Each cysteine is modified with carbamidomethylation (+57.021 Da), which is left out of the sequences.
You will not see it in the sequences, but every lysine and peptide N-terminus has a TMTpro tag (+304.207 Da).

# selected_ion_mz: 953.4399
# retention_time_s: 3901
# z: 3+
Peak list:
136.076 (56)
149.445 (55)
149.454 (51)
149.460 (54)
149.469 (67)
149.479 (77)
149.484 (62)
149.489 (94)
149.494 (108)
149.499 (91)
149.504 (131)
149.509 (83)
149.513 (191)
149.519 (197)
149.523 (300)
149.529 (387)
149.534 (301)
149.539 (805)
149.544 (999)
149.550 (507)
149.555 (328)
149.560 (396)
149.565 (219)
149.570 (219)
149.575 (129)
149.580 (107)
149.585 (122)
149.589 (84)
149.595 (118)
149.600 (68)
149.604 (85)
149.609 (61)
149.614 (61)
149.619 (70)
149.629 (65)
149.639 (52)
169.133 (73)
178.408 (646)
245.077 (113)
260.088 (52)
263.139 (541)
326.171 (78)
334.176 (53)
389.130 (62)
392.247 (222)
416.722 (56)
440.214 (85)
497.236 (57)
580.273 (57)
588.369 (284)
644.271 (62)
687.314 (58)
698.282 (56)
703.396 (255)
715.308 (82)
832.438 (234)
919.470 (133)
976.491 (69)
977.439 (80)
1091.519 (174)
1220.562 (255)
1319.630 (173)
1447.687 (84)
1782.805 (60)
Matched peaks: y(2) +PF = 263.139, y(3) +A = 334.176, y(9) = 977.439, b(1) +S = 392.247, b(3) +PV = 588.369, b(4) +D = 703.396, b(5) +E = 832.438, b(6) +S = 919.470, b(7) +G = 976.491, b(8) +D = 1091.519, b(9) +E = 1220.562, b(10) +V = 1319.630, b(11) +Q = 1447.687, b(14) +YGD = 1782.805, int SGD = 260.088, int PVE = 326.171, int DESG = 389.130, int PVEN = 440.214, int PVENG = 497.236, int PVENGM(ox) = 644.271, Y immonium = 136.076
Match: SPVDESGDEVQYGDVPVENGM(ox)APF
How sure: high
Elemental formula: C117[13C]7H185N27[15N]2O46S
Precursor mass error: +1.9 ppm
Bond coverage: 14 of 23
Protein: Palladin (PALLD, Q8WX93)
Neutral mass: 2857.298 Da
Peptide ends: one end was not made by the enzyme

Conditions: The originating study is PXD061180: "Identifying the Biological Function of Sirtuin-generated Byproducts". Taxon: Homo sapiens. The sample: strain: HCT116; material: cell lysate; extract: soluble fraction after 48-58 °C heat gradient; multiplexed treatments: water control, O-acetyl-ADP-ribose, ADP-ribose, nicotinamide, NAD, AMP (1 mM each). Proteolytic enzyme: trypsin. Fragment spectra were generated by HCD and measured on Orbitrap Fusion Lumos.